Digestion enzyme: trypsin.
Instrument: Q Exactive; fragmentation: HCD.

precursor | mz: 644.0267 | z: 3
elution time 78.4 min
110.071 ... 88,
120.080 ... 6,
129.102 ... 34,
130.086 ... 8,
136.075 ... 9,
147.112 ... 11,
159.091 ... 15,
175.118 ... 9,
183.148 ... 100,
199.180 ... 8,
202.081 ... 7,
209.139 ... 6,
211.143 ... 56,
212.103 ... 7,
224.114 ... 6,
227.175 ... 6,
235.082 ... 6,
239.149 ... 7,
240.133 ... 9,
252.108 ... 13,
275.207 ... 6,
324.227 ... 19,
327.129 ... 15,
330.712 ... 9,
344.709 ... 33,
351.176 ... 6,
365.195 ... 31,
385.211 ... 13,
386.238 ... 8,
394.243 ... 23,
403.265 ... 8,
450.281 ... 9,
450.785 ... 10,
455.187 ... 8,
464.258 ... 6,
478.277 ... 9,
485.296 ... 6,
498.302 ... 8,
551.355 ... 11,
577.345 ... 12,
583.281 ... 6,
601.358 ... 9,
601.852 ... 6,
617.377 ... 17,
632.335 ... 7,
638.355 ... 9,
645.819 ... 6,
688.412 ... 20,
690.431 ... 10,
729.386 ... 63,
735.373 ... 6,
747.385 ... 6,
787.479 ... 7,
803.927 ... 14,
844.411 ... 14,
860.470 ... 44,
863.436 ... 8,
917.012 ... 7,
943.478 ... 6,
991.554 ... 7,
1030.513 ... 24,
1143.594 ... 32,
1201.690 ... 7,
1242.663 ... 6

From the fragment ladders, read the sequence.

Precursor m/z 644.0267 at 3+ works out to 1929.058 Da neutral mass.

y series, C-terminal residue first, counted from water plus a proton (19.018):
y1 147.112: +128.094 = K
y2 275.207: +128.095 = K
y3 403.265: +128.058 = Q
y5 632.335: +229.070 = tentatively D + N, order unknown
y6 729.386: +97.051 = P
y7 844.411: +115.025 = D
y8 943.478: +99.067 = V
y9 1030.513: +87.035 = S
y10 1143.594: +113.081 = L/I
y11 1242.663: +99.069 = V
Remaining mass between the last y ion and MH+: 687.40 = an unassigned stretch

b ions: N-terminus first, starting mass one proton (1.007):
b2 211.143: +210.136 = tentatively L/I + P, order unknown
b3 324.227: +113.084 = L/I
b5 551.355: +227.128 = tentatively A + R, or L/I + N, or Q + V, order unknown
b6 688.412: +137.057 = H
b7 787.479: +99.067 = V
b(n) 1201.690: +414.211 = an unassigned stretch

That gives [210.136]L[227.128]HVLSVDP[229.070]QKK; these steps do not settle the rest. I and L are not distinguished.

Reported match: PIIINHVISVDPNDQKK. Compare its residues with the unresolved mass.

210.136 Da is PI, whose residues add up to 210.137.
227.128 Da is IN, whose residues add up to 227.127.
229.070 Da is ND, whose residues add up to 229.070.
Its calculated mass is 1929.068 Da, and the precursor gives 1929.058.

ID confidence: secure, 99%
Labelled peaks:
147.112 y1
275.207 y2
403.265 y3
632.335 y5
729.386 y6
365.195 y6^2
844.411 y7
943.478 y8
1030.513 y9
1143.594 y10
1242.663 y11
747.385 y13^2
803.927 y14^2
860.470 y15^2
917.012 y16^2
211.143 b2
324.227 b3
551.355 b5
688.412 b6
344.709 b6^2
787.479 b7
394.243 b7^2
450.785 b8^2
1201.690 b11
129.102 y1-H2O
130.086 y1-NH3
386.238 y3-NH3
485.296 b9-H2O^2
183.148 a2
638.355 precursor-NH3^3
199.180 internal II-CO
212.103 internal PN
224.114 internal NH-CO
227.175 internal II
252.108 internal NH
327.129 internal DPN
351.176 internal NHV
455.187 internal PNDQ
464.258 internal INHV
478.277 internal IINH
583.281 internal PNDQK
110.071 imm(H)